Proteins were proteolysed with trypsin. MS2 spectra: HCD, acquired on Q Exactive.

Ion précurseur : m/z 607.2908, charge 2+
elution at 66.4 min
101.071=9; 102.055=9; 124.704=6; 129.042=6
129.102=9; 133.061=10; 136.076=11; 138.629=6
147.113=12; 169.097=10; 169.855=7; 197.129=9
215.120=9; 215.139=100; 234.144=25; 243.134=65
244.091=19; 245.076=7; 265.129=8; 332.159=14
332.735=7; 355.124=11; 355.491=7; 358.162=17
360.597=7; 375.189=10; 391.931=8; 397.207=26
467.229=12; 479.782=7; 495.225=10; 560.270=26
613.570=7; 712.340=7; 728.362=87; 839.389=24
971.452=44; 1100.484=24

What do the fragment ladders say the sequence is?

The precursor at m/z 607.2908 with charge 2+ has a neutral mass of 1212.567 Da.

The y ions, taken from the C-terminus, build up from water plus a proton (19.018):
y1 147.113: +128.095 = K
y2 234.144: +87.031 = S
y3 397.207: +163.063 = Y
y4 560.270: +163.063 = Y
y6 728.362: +168.092 = a gap that could be A + P
y8 971.452: +243.090 = a gap that could be D + Q, or E + N, or G + W
y9 1100.484: +129.032 = E
Between the last y ion and the whole peptide (MH+): 113.09 = L/I

Start at 1.007 (a proton) and follow the b series from the N-terminus:
b2 243.134: +242.127 = a gap that could be E + L/I, or K + N
b3 358.162: +115.028 = D

Given the precursor mass, the b ion at 358.162 and the y ion at 728.362 break bonds that are 128.06 apart: Q

Result: LEDQ[168.092]YYSK, incomplete where a mass is shown. Leu and Ile weigh the same, so both are written L.

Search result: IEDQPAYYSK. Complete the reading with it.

PA accounts for the 168.092 gap (calc. 168.090).
Peptide mass: 1212.566 Da (calculated).

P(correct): 99%
Peak annotations: 101.071 [imm. Q], 102.055 [imm. E], 129.102 [y1-H2O+], 136.076 [imm. Y], 147.113 [y1+], 169.097 [PA internal], 215.139 [a2+], 234.144 [y2+], 243.134 [b2+], 244.091 [DQ internal], 245.076 [ED internal], 332.159 [PAY internal], 358.162 [b3+], 397.207 [y3+], 495.225 [PAYY internal], 560.270 [y4+], 728.362 [y6+], 839.389 [y7-NH3+], 971.452 [y8+], 1100.484 [y9+]